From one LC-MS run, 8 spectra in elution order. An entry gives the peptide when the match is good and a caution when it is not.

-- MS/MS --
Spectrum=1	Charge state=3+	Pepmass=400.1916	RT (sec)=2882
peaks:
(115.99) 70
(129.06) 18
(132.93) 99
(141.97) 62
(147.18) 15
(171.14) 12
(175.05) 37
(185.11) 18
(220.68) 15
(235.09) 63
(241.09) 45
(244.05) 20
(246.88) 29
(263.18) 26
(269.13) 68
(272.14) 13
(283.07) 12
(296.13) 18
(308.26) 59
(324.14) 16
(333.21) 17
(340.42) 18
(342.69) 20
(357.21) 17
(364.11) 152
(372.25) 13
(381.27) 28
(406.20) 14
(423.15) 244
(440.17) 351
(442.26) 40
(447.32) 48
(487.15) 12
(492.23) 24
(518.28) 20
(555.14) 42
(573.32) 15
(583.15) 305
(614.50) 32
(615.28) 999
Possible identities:
#1 HGEVC(cam)PANWK picked at isotope +1	99%
Modifications: carbamidomethylation on C5
Fragment matches:
ion	m/z
y5^2	308.26
b4	423.15
y3	447.32
b5	583.15
y5	615.28

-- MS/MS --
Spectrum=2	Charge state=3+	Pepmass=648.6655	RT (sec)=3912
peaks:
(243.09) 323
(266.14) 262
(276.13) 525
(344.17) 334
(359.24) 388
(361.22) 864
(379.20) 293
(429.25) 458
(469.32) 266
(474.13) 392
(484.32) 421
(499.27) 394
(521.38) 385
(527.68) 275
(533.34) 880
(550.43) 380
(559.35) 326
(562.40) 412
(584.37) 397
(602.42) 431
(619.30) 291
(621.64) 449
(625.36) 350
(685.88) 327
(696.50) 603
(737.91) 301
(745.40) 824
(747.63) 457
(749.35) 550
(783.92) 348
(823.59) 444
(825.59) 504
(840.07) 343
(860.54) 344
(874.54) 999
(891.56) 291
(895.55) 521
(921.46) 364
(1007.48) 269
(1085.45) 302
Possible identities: unknown

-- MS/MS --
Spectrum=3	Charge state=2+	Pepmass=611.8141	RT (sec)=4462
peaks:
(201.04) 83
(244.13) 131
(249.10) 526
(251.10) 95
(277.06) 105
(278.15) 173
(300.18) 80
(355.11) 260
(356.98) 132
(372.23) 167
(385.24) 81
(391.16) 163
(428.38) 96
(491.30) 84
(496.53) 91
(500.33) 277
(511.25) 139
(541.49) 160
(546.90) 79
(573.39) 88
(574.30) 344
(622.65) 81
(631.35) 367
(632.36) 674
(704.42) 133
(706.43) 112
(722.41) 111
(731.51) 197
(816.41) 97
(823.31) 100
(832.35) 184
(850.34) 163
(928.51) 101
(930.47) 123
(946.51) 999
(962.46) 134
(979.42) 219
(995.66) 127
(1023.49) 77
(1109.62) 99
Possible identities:
#1 LYNTVMQ(deam)QPK	60%
#2 LYNTVMQQ(deam)PK	35%
These differ only in where the modification sits.
Fragment matches (top candidate):
ion	m/z
y2	244.13
a2	249.10
b2	277.06
y3-NH3	355.11
y3	372.23
b3	391.16
b5-H2O	573.39
b5-NH3	574.30
y5	632.36
b6-H2O	704.42
b6	722.41
y6	731.51
y7	832.35
y8-H2O	928.51
y8	946.51
b8-NH3	962.46
b8	979.42
y9	1109.62

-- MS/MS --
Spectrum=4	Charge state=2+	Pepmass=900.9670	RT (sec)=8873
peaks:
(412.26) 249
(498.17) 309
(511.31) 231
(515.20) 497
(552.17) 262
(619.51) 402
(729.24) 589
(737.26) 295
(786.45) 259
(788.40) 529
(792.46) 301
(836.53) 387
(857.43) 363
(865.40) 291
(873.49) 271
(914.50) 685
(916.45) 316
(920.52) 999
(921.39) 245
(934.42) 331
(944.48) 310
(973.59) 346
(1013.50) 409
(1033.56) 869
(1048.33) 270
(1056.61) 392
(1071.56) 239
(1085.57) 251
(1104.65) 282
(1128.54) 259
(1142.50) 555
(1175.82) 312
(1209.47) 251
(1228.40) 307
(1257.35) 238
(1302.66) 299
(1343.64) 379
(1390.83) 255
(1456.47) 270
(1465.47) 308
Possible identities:
#1 VFVIGE(me)EVGQYQGAYK	35%
#2 another sequence or form	65%
Fragment matches:
ion	m/z
y6	729.24
b7	788.40
y7	857.43
y8	914.50
b9	944.48
y9	1013.50
y10	1142.50

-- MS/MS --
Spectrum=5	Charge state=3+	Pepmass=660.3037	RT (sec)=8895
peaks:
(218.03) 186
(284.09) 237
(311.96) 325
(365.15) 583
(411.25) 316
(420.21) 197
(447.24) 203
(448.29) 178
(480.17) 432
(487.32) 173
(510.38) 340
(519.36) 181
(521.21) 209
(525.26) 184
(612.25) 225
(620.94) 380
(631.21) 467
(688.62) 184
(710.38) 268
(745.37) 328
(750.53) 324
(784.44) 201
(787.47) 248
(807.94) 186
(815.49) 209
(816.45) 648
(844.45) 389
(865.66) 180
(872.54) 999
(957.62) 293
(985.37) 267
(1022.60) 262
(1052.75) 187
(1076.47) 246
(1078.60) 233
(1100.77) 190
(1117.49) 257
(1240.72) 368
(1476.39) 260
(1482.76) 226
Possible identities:
#1 C(cam)GFDC(cam)VPADLGNYVVHR	99%
Modifications: carbamidomethylation on C1 and carbamidomethylation on C5
Fragment matches:
ion	m/z
b2	218.03
b3	365.15
y3	411.25
y12^3	447.24
b4	480.17
y4	510.38
y11^2	620.94
y13^2	750.53
y6	787.47
y14^2	807.94
y7	844.45
y15-H2O^2	872.54
y8	957.62
b10-H2O	1117.49
y11	1240.72
y13-NH3	1482.76

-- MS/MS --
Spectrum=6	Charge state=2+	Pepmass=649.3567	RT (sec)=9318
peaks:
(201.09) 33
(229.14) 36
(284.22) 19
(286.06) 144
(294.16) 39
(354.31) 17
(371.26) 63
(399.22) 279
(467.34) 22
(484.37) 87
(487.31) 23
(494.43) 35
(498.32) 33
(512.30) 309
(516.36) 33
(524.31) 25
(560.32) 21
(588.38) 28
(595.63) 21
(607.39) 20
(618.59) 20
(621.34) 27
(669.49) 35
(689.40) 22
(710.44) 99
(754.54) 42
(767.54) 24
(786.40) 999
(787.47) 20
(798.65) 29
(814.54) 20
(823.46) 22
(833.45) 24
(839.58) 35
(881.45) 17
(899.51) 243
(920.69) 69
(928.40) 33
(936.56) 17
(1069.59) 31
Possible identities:
#1 DLGLIPEE(me)ELR	50%
#2 DLGLIPEEE(me)LR	30%
#3 DLGLIPE(me)EELR	5%
These differ only in where the modification sits.
Fragment matches (top candidate):
ion	m/z
a2	201.09
b2	229.14
b3	286.06
a4	371.26
b4	399.22
a5	484.37
b5-H2O	494.43
b5	512.30
y4	560.32
y5	689.40
a7	710.44
y6	786.40
y6+i	787.47
y7	899.51
y9	1069.59

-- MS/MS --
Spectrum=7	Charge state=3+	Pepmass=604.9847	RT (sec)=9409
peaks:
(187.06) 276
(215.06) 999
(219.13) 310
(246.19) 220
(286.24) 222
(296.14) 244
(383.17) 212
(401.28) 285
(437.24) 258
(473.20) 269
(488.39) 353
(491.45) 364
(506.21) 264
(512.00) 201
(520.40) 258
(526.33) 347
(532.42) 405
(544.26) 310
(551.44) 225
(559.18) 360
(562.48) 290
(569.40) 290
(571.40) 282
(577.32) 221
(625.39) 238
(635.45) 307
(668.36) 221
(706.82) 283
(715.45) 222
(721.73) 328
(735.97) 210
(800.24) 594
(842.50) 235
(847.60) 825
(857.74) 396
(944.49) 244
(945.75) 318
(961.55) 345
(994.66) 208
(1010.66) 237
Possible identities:
#1 VDADE(me)VC(cam)YPLHVILR	85%
#2 VDAD(me)EVC(cam)YPLHVILR	5%
These differ only in where the modification sits.
Modifications: methylation on E5 and carbamidomethylation on C7
Fragment matches (top candidate):
ion	m/z
a2	187.06
b2	215.06
b3	286.24
b4-H2O	383.17
y3	401.28
y8^2	506.21
b9^2	532.42
b5	544.26
b6-H2O	625.39
y10^2	635.45
b12^2 or y11^2	706.82
y13^2	800.24
y7	847.60
y14^2	857.74
y8	1010.66

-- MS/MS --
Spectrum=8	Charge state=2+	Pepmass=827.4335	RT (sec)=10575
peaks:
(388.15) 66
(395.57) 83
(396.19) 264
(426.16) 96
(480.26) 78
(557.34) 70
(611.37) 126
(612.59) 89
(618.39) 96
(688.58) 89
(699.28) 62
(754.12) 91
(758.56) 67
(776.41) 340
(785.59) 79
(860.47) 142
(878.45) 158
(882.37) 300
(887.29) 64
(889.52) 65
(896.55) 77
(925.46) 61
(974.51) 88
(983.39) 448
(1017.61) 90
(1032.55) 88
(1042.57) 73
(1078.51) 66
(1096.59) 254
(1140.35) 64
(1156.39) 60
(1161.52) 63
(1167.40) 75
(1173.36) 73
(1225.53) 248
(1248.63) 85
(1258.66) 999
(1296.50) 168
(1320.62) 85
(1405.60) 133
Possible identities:
#1 TFFPEE(me)ISAMVLQK	80%
#2 TFFPE(me)EISAMVLQK	5%
These differ only in where the modification sits.
Fragment matches (top candidate):
ion	m/z
y3	388.15
b3	396.19
y5	618.39
y7	776.41
b7-H2O	860.47
b7	878.45
y8	889.52
y9	1032.55
y10	1161.52
b10	1167.40
b11-H2O	1248.63
y11	1258.66
y12	1405.60

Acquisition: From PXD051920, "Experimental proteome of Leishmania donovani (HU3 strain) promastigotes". Sampled organism(s): Leishmania donovani. The sample: strain: HU3; material: promastigote cells; time: mid-logarithmic growth phase; medium: RPMI with 10% fetal bovine serum and hemin. Proteins were subjected to digestion with trypsin. Which instrument? LTQ Orbitrap Velos. Expect fragment mass errors of up to 0.5 m/z.